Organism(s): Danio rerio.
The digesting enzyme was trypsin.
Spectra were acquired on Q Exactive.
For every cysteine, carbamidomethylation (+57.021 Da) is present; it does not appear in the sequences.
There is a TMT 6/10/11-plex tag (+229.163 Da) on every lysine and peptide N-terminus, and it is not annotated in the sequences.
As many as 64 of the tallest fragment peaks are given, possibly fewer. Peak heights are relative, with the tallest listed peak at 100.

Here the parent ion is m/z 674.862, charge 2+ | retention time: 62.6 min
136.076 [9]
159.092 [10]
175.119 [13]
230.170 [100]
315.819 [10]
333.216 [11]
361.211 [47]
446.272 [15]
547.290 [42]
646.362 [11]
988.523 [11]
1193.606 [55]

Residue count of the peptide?
Residues: 9.

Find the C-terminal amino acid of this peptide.
Arginine, written R.

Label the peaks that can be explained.
175.12: y1 +R, 446.27: y4 +ITG, 988.52: y8, 361.21: b1 +M, 547.29: b2 +W, 646.36: b3 +V, 333.22: a1, 159.09: imm(W), 230.17: cleaved tag

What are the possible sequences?
MWVQEITGR (0.99)

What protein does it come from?
Calponin 1, basic, smooth muscle, a isoform X1 (cnn1a, A0AC58JCE3), residues 97 to 105.

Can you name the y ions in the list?
y1, y4 and y8.

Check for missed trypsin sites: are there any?
Zero.

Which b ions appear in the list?
b1, b2 and b3.